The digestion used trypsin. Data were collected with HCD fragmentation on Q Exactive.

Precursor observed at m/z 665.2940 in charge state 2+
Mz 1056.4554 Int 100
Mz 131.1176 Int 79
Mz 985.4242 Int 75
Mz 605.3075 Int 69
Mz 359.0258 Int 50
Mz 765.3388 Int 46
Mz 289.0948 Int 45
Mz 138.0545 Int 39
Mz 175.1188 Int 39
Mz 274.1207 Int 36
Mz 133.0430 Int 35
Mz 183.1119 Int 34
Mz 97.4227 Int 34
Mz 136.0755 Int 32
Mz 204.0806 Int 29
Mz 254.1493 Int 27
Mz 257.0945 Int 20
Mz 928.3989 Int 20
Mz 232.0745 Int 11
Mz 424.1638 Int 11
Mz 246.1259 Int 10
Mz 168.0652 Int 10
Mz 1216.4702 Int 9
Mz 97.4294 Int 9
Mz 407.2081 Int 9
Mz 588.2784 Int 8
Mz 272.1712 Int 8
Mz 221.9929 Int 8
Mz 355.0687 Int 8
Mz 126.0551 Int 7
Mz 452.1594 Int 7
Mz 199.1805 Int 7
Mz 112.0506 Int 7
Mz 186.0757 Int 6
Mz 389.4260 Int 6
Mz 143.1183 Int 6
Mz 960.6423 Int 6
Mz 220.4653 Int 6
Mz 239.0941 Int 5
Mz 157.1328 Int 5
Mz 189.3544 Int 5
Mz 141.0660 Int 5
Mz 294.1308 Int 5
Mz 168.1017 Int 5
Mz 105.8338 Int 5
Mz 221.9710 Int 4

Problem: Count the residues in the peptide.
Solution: Length: 11 residues.

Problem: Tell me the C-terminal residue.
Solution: R (arginine).

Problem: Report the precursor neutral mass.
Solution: It comes to 1328.573 Da, via (m/z − 1.00728) × 2.

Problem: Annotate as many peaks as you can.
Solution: y1+ at 175.1188; y3+ at 407.2081; y5+ at 605.3075; y6+ at 765.3388; y7+ at 928.3989; y8+ at 985.4242; y9+ at 1056.4554; b2+ at 274.1207; y5-NH3+ at 588.2784; a2+ at 246.1259; internal C[Carbamidomethyl]A-CO at 204.0806; internal C[Carbamidomethyl]A at 232.0745; internal C[Carbamidomethyl]AG at 289.0948; internal C[Carbamidomethyl]AGY at 452.1594; imm(C(cam)) at 133.0430; imm(Y) at 136.0755

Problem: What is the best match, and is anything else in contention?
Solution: IC[Carbamidomethyl]AGYC[Carbamidomethyl]PTMTR
Match confidence: 0.99
Also possible: n/a

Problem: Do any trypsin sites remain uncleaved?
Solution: There are none.

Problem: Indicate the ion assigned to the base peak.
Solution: The ion observed at m/z 1056.4554 is y9+. It represents the last 9 residues (AGYCPTMTR), charge 1+.

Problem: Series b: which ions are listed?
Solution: b2.